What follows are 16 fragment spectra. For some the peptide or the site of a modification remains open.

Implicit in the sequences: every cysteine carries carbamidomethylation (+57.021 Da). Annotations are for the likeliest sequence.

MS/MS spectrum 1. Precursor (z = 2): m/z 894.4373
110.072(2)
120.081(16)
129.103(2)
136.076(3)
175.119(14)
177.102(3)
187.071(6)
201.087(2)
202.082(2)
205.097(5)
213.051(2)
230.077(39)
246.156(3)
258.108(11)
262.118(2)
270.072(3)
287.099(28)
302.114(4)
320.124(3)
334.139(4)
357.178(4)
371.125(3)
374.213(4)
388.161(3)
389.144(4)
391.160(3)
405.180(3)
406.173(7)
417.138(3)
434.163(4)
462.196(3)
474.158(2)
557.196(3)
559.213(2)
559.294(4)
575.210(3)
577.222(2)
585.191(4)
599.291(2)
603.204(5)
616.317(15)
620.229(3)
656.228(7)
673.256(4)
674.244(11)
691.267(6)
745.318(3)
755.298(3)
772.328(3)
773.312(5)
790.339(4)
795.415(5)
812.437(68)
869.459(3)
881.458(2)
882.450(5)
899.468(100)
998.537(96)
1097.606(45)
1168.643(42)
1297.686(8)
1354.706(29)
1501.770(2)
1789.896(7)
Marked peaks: 175.12 -> y1 +R; 246.16 -> y2 +A; 374.21 -> y4 +GA; 559.29 -> y7 +GGA; 616.32 -> y8 +G; 812.44 -> y10 +PV; 899.47 -> y11 +S; 998.54 -> y12 +V; 1097.61 -> y13 +V; 1168.64 -> y14 +A; 1297.69 -> y15 +E; 1354.71 -> y16 +G; 1501.77 -> y17 +F; 230.08 -> b2 +ND; 287.10 -> b3 +G; 434.16 -> b4 +F; 620.23 -> b6 +GE; 691.27 -> b7 +A; 790.34 -> b8 +V; 599.29 -> y8-NH3; 795.42 -> y10-NH3; 881.46 -> y11-H2O; 882.45 -> y11-NH3; 213.05 -> b2-NH3; 270.07 -> b3-NH3; 417.14 -> b4-NH3; 474.16 -> b5-NH3; 603.20 -> b6-NH3; 673.26 -> b7-H2O; 674.24 -> b7-NH3; 772.33 -> b8-H2O; 773.31 -> b8-NH3; 202.08 -> a2; 406.17 -> a4; 177.10 -> internal-GF-CO; 187.07 -> internal-GE; 201.09 -> internal-EA; 205.10 -> internal-GF; 258.11 -> internal-GEA; 262.12 -> internal-GFG; 320.12 -> internal-DGF; 334.14 -> internal-FGE; 357.18 -> internal-GEAV; 391.16 -> internal-GFGE; 405.18 -> internal-FGEA; 120.08 -> imm. F
Call: NDGFGEAVVSPVGGGAGAAR, 99%
Molecular formula: C75H118N24O27 | Share of listed intensity explained: 91%

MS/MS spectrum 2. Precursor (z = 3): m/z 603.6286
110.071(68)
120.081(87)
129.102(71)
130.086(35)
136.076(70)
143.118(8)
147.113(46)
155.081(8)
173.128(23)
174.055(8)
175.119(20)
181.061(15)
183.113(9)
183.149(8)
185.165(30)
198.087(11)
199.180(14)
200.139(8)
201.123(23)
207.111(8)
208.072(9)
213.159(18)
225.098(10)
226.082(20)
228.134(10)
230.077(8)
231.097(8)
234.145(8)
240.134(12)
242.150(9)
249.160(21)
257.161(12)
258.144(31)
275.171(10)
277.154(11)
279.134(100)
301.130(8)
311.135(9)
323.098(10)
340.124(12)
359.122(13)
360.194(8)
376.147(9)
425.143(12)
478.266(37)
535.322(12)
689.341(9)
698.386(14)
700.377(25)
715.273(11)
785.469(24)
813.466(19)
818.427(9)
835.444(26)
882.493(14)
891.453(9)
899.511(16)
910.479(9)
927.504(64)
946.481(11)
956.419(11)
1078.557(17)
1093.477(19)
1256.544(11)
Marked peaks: 147.11 -> y1 +K; 275.17 -> y2 +Q; 535.32 -> y4 +FL; 698.39 -> y5 +Y; 835.44 -> y6 +H; 129.10 -> y1-H2O; 130.09 -> y1-NH3; 257.16 -> y2-H2O; 258.14 -> y2-NH3; 946.48 -> y7-NH3; 225.10 -> b2-H2O; 226.08 -> b2-NH3; 340.12 -> b3-NH3; 715.27 -> b6-H2O; 956.42 -> b8-H2O; 1093.48 -> b9-H2O; 1256.54 -> b10-H2O; 110.07 -> imm. H; 120.08 -> imm. F; 136.08 -> imm. Y
Call: QNNFDNLQHYFLQK, 90%
Molecular formula: C82H117N23O24 | Share of listed intensity explained: 45%

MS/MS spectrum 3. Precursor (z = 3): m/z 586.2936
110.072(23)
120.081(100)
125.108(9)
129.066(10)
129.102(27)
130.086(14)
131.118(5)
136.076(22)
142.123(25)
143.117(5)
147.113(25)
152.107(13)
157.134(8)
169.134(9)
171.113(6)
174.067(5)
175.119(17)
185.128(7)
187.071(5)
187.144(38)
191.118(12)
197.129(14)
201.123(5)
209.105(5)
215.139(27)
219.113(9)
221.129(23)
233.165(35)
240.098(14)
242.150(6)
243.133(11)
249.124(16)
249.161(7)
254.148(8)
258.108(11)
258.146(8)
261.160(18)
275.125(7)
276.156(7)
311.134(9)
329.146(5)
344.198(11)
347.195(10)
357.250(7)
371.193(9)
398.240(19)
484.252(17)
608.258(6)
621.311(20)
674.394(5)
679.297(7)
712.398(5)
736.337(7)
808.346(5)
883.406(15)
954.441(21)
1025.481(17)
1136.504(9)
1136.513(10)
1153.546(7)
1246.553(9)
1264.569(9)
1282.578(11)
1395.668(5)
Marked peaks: 147.11 -> y1 +K; 276.16 -> y2 +E; 347.20 -> y3 +A; 484.25 -> y4 +H; 621.31 -> y5 +H; 736.34 -> y6 +D; 883.41 -> y7 +F; 954.44 -> y8 +A; 1025.48 -> y9 +A; 1153.55 -> y10 +Q; 1282.58 -> y11 +E; 1395.67 -> y12 +L; 215.14 -> b2 +LT; 129.10 -> y1-H2O; 130.09 -> y1-NH3; 258.15 -> y2-H2O; 1136.51 -> y10-NH3; 1264.57 -> y11-H2O; 197.13 -> b2-H2O; 344.20 -> b3-H2O; 187.14 -> a2; 191.12 -> internal-AF-CO; 209.11 -> internal-HA; 219.11 -> internal-AF; 221.13 -> internal-TF-CO; 233.17 -> internal-FL-CO; 240.10 -> internal-EQ-H2O; 243.13 -> internal-LE; 249.12 -> internal-TF; 258.11 -> internal-EQ; 261.16 -> internal-FL; 275.13 -> internal-HH; 311.13 -> internal-EQA-H2O; 329.15 -> internal-EQA; 371.19 -> internal-LEQ; 110.07 -> imm. H; 120.08 -> imm. F
Call: LTFLEQAAFDHHAEK, 99%
Molecular formula: C80H117N21O24 | Share of listed intensity explained: 72%

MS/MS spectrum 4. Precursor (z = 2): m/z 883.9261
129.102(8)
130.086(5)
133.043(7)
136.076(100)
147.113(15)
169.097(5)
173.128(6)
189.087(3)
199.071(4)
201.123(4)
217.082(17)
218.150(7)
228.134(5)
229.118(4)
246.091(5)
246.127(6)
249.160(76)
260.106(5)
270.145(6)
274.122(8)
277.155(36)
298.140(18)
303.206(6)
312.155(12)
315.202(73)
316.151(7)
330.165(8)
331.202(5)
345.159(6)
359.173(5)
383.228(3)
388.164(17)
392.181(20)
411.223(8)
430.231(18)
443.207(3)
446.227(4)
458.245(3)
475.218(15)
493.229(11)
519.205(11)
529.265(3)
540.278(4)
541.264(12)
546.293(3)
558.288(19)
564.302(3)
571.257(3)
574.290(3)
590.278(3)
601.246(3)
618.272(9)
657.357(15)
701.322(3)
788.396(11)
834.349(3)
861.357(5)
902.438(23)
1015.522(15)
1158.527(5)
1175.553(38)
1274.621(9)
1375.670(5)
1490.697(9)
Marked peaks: 147.11 -> y1 +K; 218.15 -> y2 +A; 315.20 -> y3 +P; 430.23 -> y4 +D; 558.29 -> y5 +Q; 657.36 -> y6 +V; 788.40 -> y7 +M; 902.44 -> y8 +N; 1015.52 -> y9 +L; 1175.55 -> y10 +C; 1274.62 -> y11 +V; 1375.67 -> y12 +T; 1490.70 -> y13 +D; 277.16 -> b2 +YL; 392.18 -> b3 +D; 493.23 -> b4 +T; 129.10 -> y1-H2O; 130.09 -> y1-NH3; 201.12 -> y2-NH3; 540.28 -> y5-H2O; 541.26 -> y5-NH3; 443.21 -> y8-NH3²⁺; 1158.53 -> y10-NH3; 475.22 -> b4-H2O; 574.29 -> b5-H2O; 249.16 -> a2; 169.10 -> internal-PA; 189.09 -> internal-DT-CO; 199.07 -> internal-DT-H2O; 217.08 -> internal-DT; 228.13 -> internal-LN; 229.12 -> internal-LD; 246.09 -> internal-NM; 246.13 -> internal-CL-CO; 260.11 -> internal-VC; 274.12 -> internal-CL; 298.14 -> internal-DTV-H2O; 312.16 -> internal-LDT-H2O; 316.15 -> internal-DTV; 330.17 -> internal-LDT; 345.16 -> internal-NMV; 359.17 -> internal-LNM; 388.16 -> internal-CLN; 458.25 -> internal-LNMV; 519.21 -> internal-CLNM; 133.04 -> imm. C(cam); 136.08 -> imm. Y
Call: YLDTVCLNMVQDPAK, 99%
Molecular formula: C76H123N19O25S2 | Share of listed intensity explained: 90%

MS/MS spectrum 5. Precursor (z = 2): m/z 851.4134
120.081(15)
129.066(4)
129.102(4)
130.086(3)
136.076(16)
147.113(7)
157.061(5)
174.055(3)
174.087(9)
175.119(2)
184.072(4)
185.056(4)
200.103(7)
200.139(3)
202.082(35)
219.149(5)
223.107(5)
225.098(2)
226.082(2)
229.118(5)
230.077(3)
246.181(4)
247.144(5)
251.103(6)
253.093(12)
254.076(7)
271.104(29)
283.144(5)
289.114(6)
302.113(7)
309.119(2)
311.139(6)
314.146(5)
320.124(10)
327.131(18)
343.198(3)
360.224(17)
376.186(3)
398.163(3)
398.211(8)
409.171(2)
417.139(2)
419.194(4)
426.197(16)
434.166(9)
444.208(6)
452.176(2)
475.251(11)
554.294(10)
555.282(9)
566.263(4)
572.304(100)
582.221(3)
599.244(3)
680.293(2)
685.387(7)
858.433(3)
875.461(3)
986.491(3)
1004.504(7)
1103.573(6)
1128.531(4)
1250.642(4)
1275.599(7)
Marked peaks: 175.12 -> y1 +R; 1128.53 -> y9; 1275.60 -> y10 +F; 200.10 -> b2 +AQ; 314.15 -> b3 +N; 120.08 -> imm. F; 136.08 -> imm. Y
Call: AQNIFSANELEYFR, 90%
Molecular formula: C77H112N20O24 | Share of listed intensity explained: 11%

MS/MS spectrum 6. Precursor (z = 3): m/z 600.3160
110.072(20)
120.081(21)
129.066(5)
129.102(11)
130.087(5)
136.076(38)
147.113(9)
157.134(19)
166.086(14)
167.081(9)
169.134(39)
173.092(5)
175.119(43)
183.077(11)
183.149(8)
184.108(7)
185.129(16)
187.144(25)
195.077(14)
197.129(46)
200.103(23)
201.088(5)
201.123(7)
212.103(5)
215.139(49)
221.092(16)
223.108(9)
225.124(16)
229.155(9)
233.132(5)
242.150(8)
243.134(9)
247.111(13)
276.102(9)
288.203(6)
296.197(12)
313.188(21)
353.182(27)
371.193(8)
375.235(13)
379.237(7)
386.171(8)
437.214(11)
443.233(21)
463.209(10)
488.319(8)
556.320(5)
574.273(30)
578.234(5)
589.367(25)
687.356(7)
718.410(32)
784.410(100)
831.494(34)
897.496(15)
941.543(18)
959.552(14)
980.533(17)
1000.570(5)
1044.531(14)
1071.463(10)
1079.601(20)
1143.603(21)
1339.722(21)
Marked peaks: 175.12 -> y1 +R; 437.21 -> y3 +FD; 574.27 -> y4 +H; 687.36 -> y5 +I; 784.41 -> y6 +P; 897.50 -> y7 +I; 1044.53 -> y8 +M(+15.99); 1143.60 -> y9 +V; 1339.72 -> y11 +PV; 185.13 -> b2 +IA; 313.19 -> b3 +Q; 980.53 -> y8-CH4SO; 1079.60 -> y9-CH4SO; 157.13 -> a2; 296.20 -> internal-PVV; 443.23 -> internal-M(+15.99)PVV; 556.32 -> internal-PVVM(+15.99)I; 110.07 -> imm. H; 120.08 -> imm. F
Call: IAQM(+15.99)PVVM(+15.99)IPIHFDR, 99%
Molecular formula: C81H131N21O21S2 | Share of listed intensity explained: 40%

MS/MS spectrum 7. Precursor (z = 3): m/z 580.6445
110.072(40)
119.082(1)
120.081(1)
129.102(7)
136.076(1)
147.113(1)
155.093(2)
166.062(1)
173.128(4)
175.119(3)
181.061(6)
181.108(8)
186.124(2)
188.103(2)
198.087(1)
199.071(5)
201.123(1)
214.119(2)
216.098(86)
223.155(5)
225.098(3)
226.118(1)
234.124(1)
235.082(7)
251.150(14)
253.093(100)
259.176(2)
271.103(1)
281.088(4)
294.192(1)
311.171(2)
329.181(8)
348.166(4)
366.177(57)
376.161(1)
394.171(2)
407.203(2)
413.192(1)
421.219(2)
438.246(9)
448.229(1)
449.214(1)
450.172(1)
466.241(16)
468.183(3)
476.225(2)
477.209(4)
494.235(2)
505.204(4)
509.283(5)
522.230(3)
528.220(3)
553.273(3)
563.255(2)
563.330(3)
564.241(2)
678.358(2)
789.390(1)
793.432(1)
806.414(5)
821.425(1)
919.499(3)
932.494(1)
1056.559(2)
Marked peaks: 175.12 -> y1 +R; 563.33 -> y4 +FQL; 678.36 -> y5 +D; 806.41 -> y6 +Q; 919.50 -> y7 +I; 1056.56 -> y8 +H; 821.43 -> b7; 789.39 -> y6-NH3; 226.12 -> b2-NH3; 793.43 -> a7; 110.07 -> imm. H; 120.08 -> imm. F
Call: KNVVENHIQDFQLR, 90%
Molecular formula: C76H122N24O23 | Share of listed intensity explained: 13%

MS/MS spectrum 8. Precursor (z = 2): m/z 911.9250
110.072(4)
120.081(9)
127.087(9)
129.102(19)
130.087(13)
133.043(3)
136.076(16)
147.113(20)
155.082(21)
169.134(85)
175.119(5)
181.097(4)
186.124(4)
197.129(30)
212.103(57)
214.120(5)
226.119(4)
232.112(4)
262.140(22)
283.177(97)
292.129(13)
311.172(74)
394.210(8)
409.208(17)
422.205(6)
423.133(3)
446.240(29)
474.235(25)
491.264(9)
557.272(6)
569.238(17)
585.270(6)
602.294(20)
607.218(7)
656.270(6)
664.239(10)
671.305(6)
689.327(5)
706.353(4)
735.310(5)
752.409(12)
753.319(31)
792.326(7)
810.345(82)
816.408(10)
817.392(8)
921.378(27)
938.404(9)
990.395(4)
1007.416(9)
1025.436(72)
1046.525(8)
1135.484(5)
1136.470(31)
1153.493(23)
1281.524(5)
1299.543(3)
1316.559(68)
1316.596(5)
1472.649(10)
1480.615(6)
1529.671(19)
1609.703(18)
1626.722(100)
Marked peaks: 147.11 -> y1 +K; 262.14 -> y2 +D; 409.21 -> y3 +F; 569.24 -> y4 +C; 656.27 -> y5 +S; 753.32 -> y6 +P; 810.35 -> y7 +G; 938.40 -> y8 +Q; 1025.44 -> y9 +S; 1153.49 -> y10 +Q; 1316.56 -> y11 +Y; 1472.65 -> y13 +GV; 1529.67 -> y14 +G; 1626.72 -> y15 +P; 197.13 -> b2 +PV; 129.10 -> y1-H2O; 130.09 -> y1-NH3; 735.31 -> y6-H2O; 921.38 -> y8-NH3; 1007.42 -> y9-H2O; 1135.48 -> y10-H2O; 1136.47 -> y10-NH3; 1609.70 -> y15-NH3; 169.13 -> a2; 127.09 -> internal-PG-CO; 155.08 -> internal-PG; 212.10 -> internal-PGG; 214.12 -> internal-GGV; 292.13 -> internal-YQ; 311.17 -> internal-VPGG; 423.13 -> internal-CFD; 474.24 -> internal-PGGVY; 602.29 -> internal-PGGVYQ; 607.22 -> internal-PSCFD; 120.08 -> imm. F; 133.04 -> imm. C(cam); 136.08 -> imm. Y
Call: PVPGGVYQSQGPSCFDK, 98%
Molecular formula: C80H119N21O26S | Share of listed intensity explained: 78%

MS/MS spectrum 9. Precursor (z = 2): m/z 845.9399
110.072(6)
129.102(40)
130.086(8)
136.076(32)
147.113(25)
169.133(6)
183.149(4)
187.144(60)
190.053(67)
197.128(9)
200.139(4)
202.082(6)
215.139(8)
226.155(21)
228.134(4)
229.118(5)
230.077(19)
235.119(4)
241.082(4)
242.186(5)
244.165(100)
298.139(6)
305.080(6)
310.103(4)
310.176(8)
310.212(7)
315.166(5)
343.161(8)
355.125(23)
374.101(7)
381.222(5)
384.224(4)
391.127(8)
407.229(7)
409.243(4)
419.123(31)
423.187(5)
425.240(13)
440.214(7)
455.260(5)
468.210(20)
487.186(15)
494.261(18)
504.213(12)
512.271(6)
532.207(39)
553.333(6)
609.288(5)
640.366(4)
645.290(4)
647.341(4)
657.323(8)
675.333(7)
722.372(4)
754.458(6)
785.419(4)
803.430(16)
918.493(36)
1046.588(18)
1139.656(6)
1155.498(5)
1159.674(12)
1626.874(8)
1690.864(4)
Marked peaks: 147.11 -> y1 +K; 244.17 -> y2 +P; 407.23 -> y3 +Y; 494.26 -> y4 +S; 609.29 -> y5 +D; 722.37 -> y6 +I; 918.49 -> y8 +PV; 1046.59 -> y9 +K; 1159.67 -> y10 +I; 190.05 -> b1 +(+42.01)-M(+15.99); 305.08 -> b2 +D; 419.12 -> b3 +N; 532.21 -> b4 +I; 645.29 -> b5 +I; 129.10 -> y1-H2O; 130.09 -> y1-NH3; 226.16 -> y2-H2O; 803.43 -> y7-H2O; 241.08 -> b2-CH4SO; 355.13 -> b3-CH4SO; 468.21 -> b4-CH4SO; 391.13 -> a3; 504.21 -> a4; 1690.86 -> prec; 169.13 -> internal-PV-CO; 197.13 -> internal-PV; 200.14 -> internal-NI-CO; 202.08 -> internal-DN-CO; 228.13 -> internal-NI; 229.12 -> internal-ID; 230.08 -> internal-DN; 242.19 -> internal-IK; 310.21 -> internal-PVI; 343.16 -> internal-DNI; 425.24 -> internal-PVID; 512.27 -> internal-PVIDS; 675.33 -> internal-PVIDSY; 136.08 -> imm. Y
Call: (+42.01)-M(+15.99)DNIIKPVIDSYPK, 99%
Molecular formula: C76H123N17O24S | Share of listed intensity explained: 76%

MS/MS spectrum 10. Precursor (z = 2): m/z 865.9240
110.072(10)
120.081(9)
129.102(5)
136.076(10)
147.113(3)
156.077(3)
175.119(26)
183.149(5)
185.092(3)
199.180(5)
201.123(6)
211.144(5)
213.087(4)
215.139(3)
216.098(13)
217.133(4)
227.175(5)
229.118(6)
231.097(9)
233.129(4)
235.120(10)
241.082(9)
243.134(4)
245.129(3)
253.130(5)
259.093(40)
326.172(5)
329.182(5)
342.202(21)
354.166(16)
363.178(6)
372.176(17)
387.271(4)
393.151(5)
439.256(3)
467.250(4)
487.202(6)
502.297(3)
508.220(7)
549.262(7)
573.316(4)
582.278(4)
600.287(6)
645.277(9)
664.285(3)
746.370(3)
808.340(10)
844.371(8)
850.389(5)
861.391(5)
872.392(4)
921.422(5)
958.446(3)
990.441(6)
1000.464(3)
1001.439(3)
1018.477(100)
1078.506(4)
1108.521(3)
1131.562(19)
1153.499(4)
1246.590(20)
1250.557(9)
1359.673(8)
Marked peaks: 175.12 -> y1 +R; 508.22 -> y4 +SMD; 645.28 -> y5 +H; 808.34 -> y6 +Y; 921.42 -> y7 +L; 1018.48 -> y8 +P; 1131.56 -> y9 +I; 1246.59 -> y10 +D; 1359.67 -> y11 +L; 259.09 -> b2 +EE; 372.18 -> b3 +L; 600.29 -> b5 +LD; 1000.46 -> y8-H2O; 241.08 -> b2-H2O; 354.17 -> b3-H2O; 467.25 -> b4-H2O; 582.28 -> b5-H2O; 231.10 -> a2; 183.15 -> internal-IP-CO; 199.18 -> internal-LL-CO; 201.12 -> internal-LD-CO; 211.14 -> internal-IP; 215.14 -> internal-EL-CO; 227.18 -> internal-LL; 229.12 -> internal-LD; 243.13 -> internal-EL; 326.17 -> internal-DIP; 342.20 -> internal-LLD; 439.26 -> internal-LDIP; 110.07 -> imm. H; 136.08 -> imm. Y
Call: EELLDIPLYHSMDR, 99%
Molecular formula: C76H119N19O25S | Share of listed intensity explained: 71%

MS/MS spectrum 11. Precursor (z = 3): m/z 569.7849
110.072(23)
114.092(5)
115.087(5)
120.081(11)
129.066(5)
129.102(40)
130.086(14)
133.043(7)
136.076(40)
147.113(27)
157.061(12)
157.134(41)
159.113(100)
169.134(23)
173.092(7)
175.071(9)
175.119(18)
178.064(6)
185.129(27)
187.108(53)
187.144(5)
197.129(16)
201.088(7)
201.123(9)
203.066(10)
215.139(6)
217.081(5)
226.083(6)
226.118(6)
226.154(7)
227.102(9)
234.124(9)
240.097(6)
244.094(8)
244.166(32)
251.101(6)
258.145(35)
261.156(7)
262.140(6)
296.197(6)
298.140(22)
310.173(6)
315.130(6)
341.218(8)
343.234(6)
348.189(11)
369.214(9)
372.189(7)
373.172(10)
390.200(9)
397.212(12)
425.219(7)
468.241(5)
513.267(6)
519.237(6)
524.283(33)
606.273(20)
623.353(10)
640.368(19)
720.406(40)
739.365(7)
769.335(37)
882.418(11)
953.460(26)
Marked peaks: no assignments
Call: unassigned

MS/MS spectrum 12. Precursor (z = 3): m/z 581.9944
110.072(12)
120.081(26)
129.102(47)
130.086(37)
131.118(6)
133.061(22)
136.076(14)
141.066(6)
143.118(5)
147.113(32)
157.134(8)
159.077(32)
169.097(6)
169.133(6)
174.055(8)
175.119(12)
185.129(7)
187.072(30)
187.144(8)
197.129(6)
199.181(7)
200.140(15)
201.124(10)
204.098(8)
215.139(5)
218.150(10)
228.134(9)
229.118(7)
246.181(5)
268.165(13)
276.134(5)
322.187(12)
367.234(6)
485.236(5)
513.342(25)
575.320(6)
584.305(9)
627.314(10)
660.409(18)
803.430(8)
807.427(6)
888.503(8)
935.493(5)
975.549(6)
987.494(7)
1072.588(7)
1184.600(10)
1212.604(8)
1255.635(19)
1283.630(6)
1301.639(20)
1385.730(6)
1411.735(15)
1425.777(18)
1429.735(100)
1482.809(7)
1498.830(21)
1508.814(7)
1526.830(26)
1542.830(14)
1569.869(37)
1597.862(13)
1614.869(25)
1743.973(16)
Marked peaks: no assignments
Call: none found

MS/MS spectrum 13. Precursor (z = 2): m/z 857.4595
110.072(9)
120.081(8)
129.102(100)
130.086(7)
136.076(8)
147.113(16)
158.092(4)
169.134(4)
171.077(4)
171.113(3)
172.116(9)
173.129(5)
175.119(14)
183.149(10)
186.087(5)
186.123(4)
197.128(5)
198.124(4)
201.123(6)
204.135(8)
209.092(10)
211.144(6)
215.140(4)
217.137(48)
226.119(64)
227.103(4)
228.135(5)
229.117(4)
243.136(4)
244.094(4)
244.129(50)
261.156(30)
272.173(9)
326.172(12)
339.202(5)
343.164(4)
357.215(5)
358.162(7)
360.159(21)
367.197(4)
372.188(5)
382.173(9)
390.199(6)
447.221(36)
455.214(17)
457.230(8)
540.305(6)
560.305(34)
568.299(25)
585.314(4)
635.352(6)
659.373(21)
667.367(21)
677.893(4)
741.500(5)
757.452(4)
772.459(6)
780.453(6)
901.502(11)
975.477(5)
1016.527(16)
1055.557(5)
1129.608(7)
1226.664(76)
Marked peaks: no assignments
Call: no confident match

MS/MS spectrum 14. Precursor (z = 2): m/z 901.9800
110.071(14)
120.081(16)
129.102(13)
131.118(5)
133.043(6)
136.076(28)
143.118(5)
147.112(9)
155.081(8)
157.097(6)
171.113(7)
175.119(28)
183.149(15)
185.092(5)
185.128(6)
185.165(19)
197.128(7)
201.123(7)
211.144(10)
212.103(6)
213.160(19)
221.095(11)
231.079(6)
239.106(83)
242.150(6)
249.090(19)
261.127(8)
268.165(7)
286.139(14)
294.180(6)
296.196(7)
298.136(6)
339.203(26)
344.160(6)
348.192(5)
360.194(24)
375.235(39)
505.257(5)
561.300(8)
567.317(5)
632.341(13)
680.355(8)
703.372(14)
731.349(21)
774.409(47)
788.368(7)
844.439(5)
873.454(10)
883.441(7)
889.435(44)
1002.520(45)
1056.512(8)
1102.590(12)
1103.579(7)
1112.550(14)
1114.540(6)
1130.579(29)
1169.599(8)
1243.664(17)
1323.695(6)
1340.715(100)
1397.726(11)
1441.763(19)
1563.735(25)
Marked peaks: 147.11 -> y1 +K; 505.26 -> b4; 1002.52 -> b9; 1103.58 -> b10 +T; 129.10 -> y1-H2O; 136.08 -> imm. Y
Call: LYVENGVQVTPIDDLK, 25% / KLLDGTTDPDTWLTVK, 15%
The fragments do not clearly separate these candidates.

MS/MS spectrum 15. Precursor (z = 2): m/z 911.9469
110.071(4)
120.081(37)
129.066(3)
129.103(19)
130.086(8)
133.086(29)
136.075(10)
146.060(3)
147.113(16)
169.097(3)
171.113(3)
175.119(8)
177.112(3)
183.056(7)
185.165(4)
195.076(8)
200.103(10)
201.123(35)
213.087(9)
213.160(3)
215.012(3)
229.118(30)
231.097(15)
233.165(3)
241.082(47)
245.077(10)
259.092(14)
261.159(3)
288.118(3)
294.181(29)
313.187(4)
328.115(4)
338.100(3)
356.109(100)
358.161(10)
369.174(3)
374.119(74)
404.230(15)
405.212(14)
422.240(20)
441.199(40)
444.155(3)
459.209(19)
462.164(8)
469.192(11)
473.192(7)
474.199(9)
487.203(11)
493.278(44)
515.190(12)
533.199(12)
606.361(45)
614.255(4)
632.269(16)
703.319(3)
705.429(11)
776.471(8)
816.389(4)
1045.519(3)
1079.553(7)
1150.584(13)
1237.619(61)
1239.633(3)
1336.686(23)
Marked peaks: no assignments
Call: unassigned

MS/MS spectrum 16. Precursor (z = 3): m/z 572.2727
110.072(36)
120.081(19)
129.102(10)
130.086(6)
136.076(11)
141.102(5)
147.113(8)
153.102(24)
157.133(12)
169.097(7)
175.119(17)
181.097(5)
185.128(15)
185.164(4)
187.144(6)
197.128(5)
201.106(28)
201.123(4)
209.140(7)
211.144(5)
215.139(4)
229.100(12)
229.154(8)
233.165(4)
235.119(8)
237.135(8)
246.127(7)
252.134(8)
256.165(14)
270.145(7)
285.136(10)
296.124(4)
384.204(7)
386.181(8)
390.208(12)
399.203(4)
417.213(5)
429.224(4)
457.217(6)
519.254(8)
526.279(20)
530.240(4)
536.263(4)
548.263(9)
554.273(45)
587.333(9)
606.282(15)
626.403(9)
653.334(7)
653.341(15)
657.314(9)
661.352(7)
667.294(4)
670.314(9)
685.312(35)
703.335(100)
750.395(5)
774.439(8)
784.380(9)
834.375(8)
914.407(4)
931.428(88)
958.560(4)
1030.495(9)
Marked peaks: 175.12 -> y1 +R; 390.21 -> y3 +SQ; 519.25 -> y4 +E; 606.28 -> y5 +S; 703.34 -> y6 +P; 834.38 -> y7 +M; 931.43 -> y8 +P; 1030.50 -> y9 +V; 229.10 -> b2 +MP; 685.31 -> b6; 784.38 -> b7 +V; 914.41 -> y8-NH3; 457.22 -> y8-H2O²⁺; 530.24 -> b5-H2O; 667.29 -> b6-H2O; 201.11 -> a2; 657.31 -> a6; 141.10 -> internal-PA-CO; 169.10 -> internal-PA; 197.13 -> internal-VP; 209.14 -> internal-HV-CO; 237.14 -> internal-HV; 252.13 -> internal-PAT-H2O; 270.15 -> internal-PAT; 285.14 -> internal-FH; 384.20 -> internal-FHV; 386.18 -> internal-TFH; 417.21 -> internal-PATF; 554.27 -> internal-PATFH; 653.34 -> internal-PATFHV; 110.07 -> imm. H; 120.08 -> imm. F
Call: MPATFHVPMPSESQR, 98%
Molecular formula: C74H115N21O22S2 | Share of listed intensity explained: 68%

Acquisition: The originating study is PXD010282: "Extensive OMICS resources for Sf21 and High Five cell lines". Species in the dataset: Spodoptera frugiperda and Trichoplusia ni. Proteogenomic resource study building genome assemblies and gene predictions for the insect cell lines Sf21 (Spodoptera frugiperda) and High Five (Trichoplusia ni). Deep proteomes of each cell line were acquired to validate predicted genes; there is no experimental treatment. Protease: trypsin. Where isotope peaks gave a fragment's charge, it was converted to its singly charged m/z.